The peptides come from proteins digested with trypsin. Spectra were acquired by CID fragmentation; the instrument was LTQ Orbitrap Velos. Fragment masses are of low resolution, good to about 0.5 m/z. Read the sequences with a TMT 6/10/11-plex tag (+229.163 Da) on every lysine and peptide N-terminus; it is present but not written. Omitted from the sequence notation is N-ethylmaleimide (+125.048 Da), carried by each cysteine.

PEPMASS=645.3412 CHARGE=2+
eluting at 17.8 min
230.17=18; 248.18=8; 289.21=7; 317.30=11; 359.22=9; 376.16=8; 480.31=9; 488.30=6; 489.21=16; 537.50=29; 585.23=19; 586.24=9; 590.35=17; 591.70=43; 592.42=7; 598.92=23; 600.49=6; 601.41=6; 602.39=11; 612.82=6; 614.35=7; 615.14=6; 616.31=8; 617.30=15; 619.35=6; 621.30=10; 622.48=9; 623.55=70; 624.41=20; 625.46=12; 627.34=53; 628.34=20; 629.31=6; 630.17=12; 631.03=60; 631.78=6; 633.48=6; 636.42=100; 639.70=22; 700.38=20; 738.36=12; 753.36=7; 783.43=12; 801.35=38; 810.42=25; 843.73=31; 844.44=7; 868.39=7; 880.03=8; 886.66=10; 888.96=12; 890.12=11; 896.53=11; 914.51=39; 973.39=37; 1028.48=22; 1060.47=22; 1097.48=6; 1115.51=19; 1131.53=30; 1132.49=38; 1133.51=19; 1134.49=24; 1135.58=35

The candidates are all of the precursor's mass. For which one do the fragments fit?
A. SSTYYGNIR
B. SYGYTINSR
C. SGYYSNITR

It is B, SYGYTINSR. Matched b and y fragment ions: 6 for A, 14 for B and 7 for C.

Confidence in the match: 99%
Labelled peaks: 376.16 [y3] | 489.21 [y4] | 590.35 [y5] | 753.36 [y6] | 810.42 [y7] | 973.39 [y8] | 317.30 [b1] | 480.31 [b2] | 700.38 [b4] | 801.35 [b5] | 914.51 [b6] | 1028.48 [b7] | 1115.51 [b8] | 359.22 [y3-NH3] | 783.43 [b5-H2O] | 896.53 [b6-H2O] | 1097.48 [b8-H2O] | 289.21 [a1] | 636.42 [prec-H2O^2]